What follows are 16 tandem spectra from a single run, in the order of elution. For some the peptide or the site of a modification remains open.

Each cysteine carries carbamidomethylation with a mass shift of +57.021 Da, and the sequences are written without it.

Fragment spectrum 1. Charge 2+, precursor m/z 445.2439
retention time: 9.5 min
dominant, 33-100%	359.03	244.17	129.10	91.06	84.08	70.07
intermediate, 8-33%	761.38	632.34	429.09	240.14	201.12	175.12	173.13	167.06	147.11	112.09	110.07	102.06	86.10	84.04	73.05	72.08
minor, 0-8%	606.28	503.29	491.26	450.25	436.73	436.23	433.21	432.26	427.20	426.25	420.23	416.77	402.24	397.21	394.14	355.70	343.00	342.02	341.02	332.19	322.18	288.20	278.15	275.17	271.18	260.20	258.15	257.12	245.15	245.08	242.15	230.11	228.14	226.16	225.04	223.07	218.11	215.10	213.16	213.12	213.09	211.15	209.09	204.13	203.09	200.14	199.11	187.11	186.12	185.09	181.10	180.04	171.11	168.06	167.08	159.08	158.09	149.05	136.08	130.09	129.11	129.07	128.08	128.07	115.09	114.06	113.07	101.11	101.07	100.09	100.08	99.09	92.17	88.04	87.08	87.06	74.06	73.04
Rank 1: KEEAGSLR (very likely)
Identified fragments:
- imm. E-H2O, 84.04
- imm. K-NH3, 84.08
- imm. L/I, 86.10
- a1+, 101.11
- imm. E, 102.06
- imm. R-NH3, 112.09
- imm. R, 129.11
- y1-NH3+, 158.09
- y1+, 175.12
- b2-H2O+, 240.14
- b2+, 258.15
- y2-NH3+, 271.18
- y2+, 288.20
- y4+, 432.26
- precursor-H2O++, 436.23
- precursor-NH3++, 436.73
- y5+, 503.29
- y6+, 632.34
- y7+, 761.38

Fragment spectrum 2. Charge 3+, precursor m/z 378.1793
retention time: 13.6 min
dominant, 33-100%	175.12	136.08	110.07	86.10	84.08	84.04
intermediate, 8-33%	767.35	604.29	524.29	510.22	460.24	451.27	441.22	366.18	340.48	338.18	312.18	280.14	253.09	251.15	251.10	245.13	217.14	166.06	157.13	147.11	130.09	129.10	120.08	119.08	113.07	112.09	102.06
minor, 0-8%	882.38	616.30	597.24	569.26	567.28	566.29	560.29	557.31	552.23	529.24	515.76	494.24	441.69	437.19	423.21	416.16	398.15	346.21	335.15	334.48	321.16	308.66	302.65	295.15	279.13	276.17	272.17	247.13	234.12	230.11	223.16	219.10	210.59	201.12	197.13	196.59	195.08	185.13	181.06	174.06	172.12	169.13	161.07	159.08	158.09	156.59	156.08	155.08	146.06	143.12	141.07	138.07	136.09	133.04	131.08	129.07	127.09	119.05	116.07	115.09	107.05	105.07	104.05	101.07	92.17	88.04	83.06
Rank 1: IHDYYEHR (near certain)
Identified fragments:
- imm. E-H2O, 84.04
- imm. L/I, 86.10
- imm. D, 88.04
- imm. E, 102.06
- imm. H, 110.07
- imm. R-NH3, 112.09
- imm. Y, 136.08
- y2++, 156.59
- y1-NH3+, 158.09
- y1+, 175.12
- a2+, 223.16
- b2+, 251.15
- internal-HD, 253.09
- y2-NH3+, 295.15
- y4++, 302.65
- y2+, 312.18
- a3+, 338.18
- y7+++, 340.48
- b3+, 366.18
- internal-HDY, 416.16
- y3-H2O+, 423.21
- y3+, 441.22
- y6++, 441.69
- y7++, 510.22
- b4+, 529.24
- y4+, 604.29
- y5+, 767.35
- y6+, 882.38

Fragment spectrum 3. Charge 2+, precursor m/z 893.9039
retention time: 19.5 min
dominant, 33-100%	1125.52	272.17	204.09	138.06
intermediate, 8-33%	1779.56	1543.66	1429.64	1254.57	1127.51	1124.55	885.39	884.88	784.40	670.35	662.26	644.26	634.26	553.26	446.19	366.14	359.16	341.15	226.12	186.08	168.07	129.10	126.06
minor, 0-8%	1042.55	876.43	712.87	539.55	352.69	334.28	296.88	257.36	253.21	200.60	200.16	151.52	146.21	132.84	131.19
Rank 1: DKDSSEPDENPATEPR (near certain)
Identified fragments:
- b2-H2O+, 226.12
- y2+, 272.17
- b3-H2O+, 341.15
- b3+, 359.16
- b4+, 446.19
- b12-H2O++, 634.26
- b6-H2O+, 644.26
- b6+, 662.26
- y6+, 670.35
- y7+, 784.40
- precursor-H2O++, 884.88
- precursor-NH3++, 885.39
- y10+, 1125.52
- y11+, 1254.57
- y14+, 1543.66

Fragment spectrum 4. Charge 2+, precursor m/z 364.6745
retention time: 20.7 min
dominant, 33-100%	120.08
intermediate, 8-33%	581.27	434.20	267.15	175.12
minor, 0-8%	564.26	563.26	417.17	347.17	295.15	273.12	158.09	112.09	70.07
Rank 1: QGSGSHR (very likely)
Identified fragments:
- imm. R-NH3, 112.09
- a2+, 158.09
- y1+, 175.12
- b3+, 273.12
- b5+, 417.17

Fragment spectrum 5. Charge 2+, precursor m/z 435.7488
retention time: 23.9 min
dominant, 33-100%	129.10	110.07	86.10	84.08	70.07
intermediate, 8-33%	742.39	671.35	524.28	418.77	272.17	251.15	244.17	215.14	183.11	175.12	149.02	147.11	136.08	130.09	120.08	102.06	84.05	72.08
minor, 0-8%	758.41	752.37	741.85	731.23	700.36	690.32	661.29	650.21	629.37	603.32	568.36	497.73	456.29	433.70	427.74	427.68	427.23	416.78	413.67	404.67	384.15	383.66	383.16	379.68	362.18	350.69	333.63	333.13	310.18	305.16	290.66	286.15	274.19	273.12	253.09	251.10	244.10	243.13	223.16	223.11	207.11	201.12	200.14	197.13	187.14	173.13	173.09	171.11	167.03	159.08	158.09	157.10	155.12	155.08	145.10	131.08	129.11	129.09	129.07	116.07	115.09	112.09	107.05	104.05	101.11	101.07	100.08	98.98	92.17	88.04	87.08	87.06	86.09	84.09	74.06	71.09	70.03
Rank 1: KAFTTFR (very likely)
Identified fragments:
- imm. T, 74.06
- imm. K-NH3, 84.08
- a1+, 101.11
- imm. R-NH3, 112.09
- imm. F, 120.08
- imm. R, 129.11
- y1-NH3+, 158.09
- y1+, 175.12
- b2-NH3+, 183.11
- b2+, 200.14
- y2-NH3+, 305.16
- precursor-NH3++, 427.23
- y4+, 524.28
- y5+, 671.35
- y6+, 742.39

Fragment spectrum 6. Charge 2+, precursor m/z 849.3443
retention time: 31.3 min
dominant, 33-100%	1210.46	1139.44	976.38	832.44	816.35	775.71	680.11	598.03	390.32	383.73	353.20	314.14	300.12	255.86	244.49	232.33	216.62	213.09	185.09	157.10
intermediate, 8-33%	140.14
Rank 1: SPDTSAYCYETM(ox)EK (very likely)
Identified fragments:
- a2+, 157.10
- b2+, 185.09
- internal-PD, 213.09
- b3+, 300.12
- internal-PDT, 314.14
- y6+, 816.35
- y7+, 976.38
- y8+, 1139.44

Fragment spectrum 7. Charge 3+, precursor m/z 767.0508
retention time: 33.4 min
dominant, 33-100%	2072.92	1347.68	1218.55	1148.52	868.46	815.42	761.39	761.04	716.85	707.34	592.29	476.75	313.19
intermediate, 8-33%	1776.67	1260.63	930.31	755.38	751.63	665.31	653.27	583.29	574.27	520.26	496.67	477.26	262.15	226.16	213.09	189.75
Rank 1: KPNTVSTSHSGSFTPNNPDLAK (very likely)
Identified fragments:
- internal-PD, 213.09
- b2+, 226.16
- b5-NH3++, 262.15
- b9++, 476.75
- b10++, 520.26
- b12-H2O++, 583.29
- b12++, 592.29
- b14-H2O++, 707.34
- precursor-H2O+++, 761.04
- precursor-NH3+++, 761.39
- b8+, 815.42
- y8+, 868.46
- y12+, 1260.63
- y13+, 1347.68

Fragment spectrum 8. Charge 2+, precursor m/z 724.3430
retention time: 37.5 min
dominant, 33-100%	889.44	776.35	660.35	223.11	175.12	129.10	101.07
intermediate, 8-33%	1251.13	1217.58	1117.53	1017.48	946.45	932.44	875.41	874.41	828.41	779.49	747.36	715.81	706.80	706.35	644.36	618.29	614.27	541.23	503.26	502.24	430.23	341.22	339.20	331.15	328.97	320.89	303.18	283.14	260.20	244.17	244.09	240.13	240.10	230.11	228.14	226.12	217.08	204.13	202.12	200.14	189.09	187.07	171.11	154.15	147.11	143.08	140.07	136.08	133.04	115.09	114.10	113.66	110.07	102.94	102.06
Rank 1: ADGSDLISADAEQR (near certain)
Identified fragments:
- imm. Q, 101.07
- imm. E, 102.06
- y1+, 175.12
- b2+, 187.07
- b3+, 244.09
- y2+, 303.18
- y4+, 503.26
- b6-H2O+, 541.23
- y5+, 618.29
- y7+, 776.35
- y8+, 889.44

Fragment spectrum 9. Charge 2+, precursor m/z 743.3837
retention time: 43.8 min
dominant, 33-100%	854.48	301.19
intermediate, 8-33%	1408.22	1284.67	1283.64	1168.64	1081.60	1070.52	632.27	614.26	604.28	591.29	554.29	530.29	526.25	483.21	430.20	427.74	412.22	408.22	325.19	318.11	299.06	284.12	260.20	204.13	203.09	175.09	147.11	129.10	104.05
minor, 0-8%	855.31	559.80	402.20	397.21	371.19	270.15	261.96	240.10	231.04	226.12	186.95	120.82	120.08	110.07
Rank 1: MADSGGLPQVTQPGK (very likely)
Identified fragments:
- imm. M, 104.05
- y1-H2O+, 129.10
- y1+, 147.11
- a2+, 175.09
- b2+, 203.09
- y2+, 204.13
- internal-PQ, 226.12
- y3+, 301.19
- b3+, 318.11
- internal-PQV, 325.19
- y4-NH3+, 412.22
- y8++, 427.74
- y5+, 530.29
- internal-PQVTQ, 554.29
- a7+, 604.28
- b7-H2O+, 614.26
- b7+, 632.27
- y8+, 854.48
- y11+, 1081.60
- y12+, 1168.64

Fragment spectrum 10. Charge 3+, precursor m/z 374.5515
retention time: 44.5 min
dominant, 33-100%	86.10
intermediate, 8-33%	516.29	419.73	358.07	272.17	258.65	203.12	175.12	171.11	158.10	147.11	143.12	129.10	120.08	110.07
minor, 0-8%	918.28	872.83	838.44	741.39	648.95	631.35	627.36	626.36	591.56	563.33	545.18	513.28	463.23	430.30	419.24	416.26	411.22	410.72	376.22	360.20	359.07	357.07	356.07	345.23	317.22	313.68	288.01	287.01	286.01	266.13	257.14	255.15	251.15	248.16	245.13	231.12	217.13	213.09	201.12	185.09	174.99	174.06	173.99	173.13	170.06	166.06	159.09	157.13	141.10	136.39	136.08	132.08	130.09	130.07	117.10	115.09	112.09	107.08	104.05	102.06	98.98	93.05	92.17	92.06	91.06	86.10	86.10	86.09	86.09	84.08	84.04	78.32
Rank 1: IGIPDLHQTK (near certain)
Identified fragments:
- imm. Q-NH3, 84.04
- imm. K-NH3, 84.08
- imm. L/I, 86.10
- imm. H, 110.07
- y1-H2O+, 129.10
- y1-NH3+, 130.09
- a2+, 143.12
- y1+, 147.11
- b2+, 171.11
- internal-PD-CO, 185.09
- internal-PD, 213.09
- y2+, 248.16
- internal-LH, 251.15
- y4++, 257.14
- internal-HQ, 266.13
- y5++, 313.68
- y3+, 376.22
- y7-H2O++, 410.72
- y7-H2O++ isotope, 411.22
- y7++, 419.73
- internal-PDLH, 463.23
- y4+, 513.28
- y5+, 626.36
- y6+, 741.39
- y7+, 838.44

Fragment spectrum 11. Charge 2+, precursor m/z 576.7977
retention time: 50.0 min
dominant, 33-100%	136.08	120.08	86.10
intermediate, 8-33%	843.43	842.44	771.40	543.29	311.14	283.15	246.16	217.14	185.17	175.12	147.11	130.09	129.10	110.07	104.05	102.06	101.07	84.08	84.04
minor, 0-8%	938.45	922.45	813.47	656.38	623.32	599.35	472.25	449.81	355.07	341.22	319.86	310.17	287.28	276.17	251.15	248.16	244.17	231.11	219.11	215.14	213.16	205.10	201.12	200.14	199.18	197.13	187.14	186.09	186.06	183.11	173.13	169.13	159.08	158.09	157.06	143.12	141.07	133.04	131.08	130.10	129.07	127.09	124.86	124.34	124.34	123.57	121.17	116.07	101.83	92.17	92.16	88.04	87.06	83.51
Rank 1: FYADLAPEAR (very likely)
Identified fragments:
- imm. E-H2O, 84.04
- imm. L/I, 86.10
- imm. D, 88.04
- imm. E, 102.06
- imm. F, 120.08
- imm. Y, 136.08
- y1-NH3+, 158.09
- y1+, 175.12
- y2+, 246.16
- a2+, 283.15
- b2+, 311.14
- y4+, 472.25
- y5+, 543.29
- y6+, 656.38
- y7+, 771.40
- y8+, 842.44

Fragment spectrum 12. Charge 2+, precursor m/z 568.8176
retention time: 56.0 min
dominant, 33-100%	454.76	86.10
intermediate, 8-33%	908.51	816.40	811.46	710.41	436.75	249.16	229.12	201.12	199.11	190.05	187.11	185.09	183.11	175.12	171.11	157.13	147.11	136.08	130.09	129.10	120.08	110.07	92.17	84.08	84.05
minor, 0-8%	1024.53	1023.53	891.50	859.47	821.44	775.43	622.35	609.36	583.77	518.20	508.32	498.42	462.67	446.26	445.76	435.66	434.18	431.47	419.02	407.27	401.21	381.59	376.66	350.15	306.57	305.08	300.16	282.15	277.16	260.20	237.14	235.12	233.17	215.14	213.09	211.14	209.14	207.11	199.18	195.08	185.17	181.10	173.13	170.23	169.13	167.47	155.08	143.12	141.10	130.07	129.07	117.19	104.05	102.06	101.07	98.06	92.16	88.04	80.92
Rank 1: LDPTTTTFLK (near certain)
Identified fragments:
- imm. K-NH3, 84.08
- imm. L/I, 86.10
- imm. D, 88.04
- imm. F, 120.08
- y1-H2O+, 129.10
- y1-NH3+, 130.09
- y1+, 147.11
- internal-PT-CO, 171.11
- internal-PT-H2O, 181.10
- internal-DP-CO, 185.09
- internal-PT, 199.11
- a2+, 201.12
- internal-DP, 213.09
- b2+, 229.12
- y2+, 260.20
- internal-PTT-H2O, 282.15
- internal-PTT, 300.16
- y3+, 407.27
- y8-H2O++, 445.76
- y8++, 454.76
- y4+, 508.32
- y5+, 609.36
- y6+, 710.41
- y7+, 811.46
- y8+, 908.51

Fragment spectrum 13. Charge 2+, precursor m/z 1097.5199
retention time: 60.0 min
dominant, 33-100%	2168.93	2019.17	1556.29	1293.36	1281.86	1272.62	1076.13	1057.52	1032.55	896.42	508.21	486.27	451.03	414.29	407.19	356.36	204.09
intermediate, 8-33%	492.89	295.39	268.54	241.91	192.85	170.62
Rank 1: (pyro)-QPPTSEPMASQPEGSLVDGQR (toss-up)
Identified fragments:
- b4+, 407.19
- y10+, 1057.52
- y12+, 1272.62

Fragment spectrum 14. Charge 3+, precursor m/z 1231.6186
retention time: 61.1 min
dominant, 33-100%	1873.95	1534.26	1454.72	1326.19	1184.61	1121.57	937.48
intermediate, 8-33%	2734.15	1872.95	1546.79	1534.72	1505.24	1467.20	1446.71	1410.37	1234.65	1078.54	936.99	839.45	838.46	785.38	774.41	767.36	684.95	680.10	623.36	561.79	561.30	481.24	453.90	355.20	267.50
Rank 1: GSPGSIQGTPCPGTQLGPQPAASPSQLPADQSPHTLR (very likely)
Identified fragments:
- internal-PGSI, 355.20
- b6-H2O+, 481.24
- y10++, 561.30
- y5+, 623.36
- b9-H2O+, 767.36
- b9+, 785.38
- y7+, 838.46
- y18++, 936.99
- y18++ isotope, 937.48
- y10+, 1121.57
- y11+, 1234.65
- y26++, 1326.19
- y28++, 1454.72
- y29++, 1505.24
- y14+, 1546.79
- y18+, 1872.95
- y18+ isotope, 1873.95

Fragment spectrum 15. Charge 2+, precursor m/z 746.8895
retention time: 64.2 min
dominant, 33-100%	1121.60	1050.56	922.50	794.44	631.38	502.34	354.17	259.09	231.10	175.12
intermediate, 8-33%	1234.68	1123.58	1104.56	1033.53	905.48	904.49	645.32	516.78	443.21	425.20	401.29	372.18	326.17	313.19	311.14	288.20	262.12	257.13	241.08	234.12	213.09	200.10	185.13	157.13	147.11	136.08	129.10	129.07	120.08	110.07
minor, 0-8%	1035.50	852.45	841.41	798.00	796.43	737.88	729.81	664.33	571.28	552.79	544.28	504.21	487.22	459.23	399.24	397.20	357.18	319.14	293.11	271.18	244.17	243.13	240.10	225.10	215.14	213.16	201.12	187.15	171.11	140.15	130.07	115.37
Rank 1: EELAQQYETILR (near certain)
Identified fragments:
- imm. Y, 136.08
- internal-LA-CO, 157.13
- y1+, 175.12
- internal-LA, 185.13
- internal-TI-CO, 187.15
- internal-AQ, 200.10
- internal-TI, 215.14
- a2+, 231.10
- b2-H2O+, 241.08
- internal-EL, 243.13
- internal-QQ, 257.13
- b2+, 259.09
- y2-NH3+, 271.18
- y2+, 288.20
- internal-YE, 293.11
- internal-LAQ, 313.19
- b3-H2O+, 354.17
- b3+, 372.18
- y3+, 401.29
- b4-H2O+, 425.20
- b4+, 443.21
- y4+, 502.34
- y8-H2O++, 516.78
- y9-NH3++, 552.79
- y5+, 631.38
- precursor-H2O++, 737.88
- y6+, 794.44
- y7-H2O+, 904.49
- y7-NH3+, 905.48
- y7+, 922.50
- y8-NH3+, 1033.53
- y8+, 1050.56
- y9+, 1121.60
- y10+, 1234.68

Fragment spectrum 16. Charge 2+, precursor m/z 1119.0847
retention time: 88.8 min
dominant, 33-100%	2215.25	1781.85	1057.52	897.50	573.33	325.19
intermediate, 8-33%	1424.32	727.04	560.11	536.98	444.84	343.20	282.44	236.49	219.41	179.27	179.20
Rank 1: AALSLPANVEDVCPNIPSLEK (very likely)
Identified fragments:
- b4-H2O+, 325.19
- b4+, 343.20
- y8+, 897.50
- y9+, 1057.52
- y16+, 1781.85

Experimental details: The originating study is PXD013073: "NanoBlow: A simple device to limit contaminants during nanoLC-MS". Sample species: Mus musculus. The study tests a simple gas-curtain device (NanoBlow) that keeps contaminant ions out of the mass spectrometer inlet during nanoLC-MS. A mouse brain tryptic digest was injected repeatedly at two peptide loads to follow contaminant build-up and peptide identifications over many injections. Whole mouse brain lysed in SDC, reduced/alkylated, trypsin digested, HLB-SPE cleanup; Easy-nLC 1000 with 7 cm C18-AQ column, 12 or 120 min gradients, Q Exactive positive mode, top-15 DDA HCD. The sample: material: brain tryptic digest; dose: 100 ng peptide injected. Proteins were digested with trypsin. Instrument = Q Exactive; fragmentation = HCD.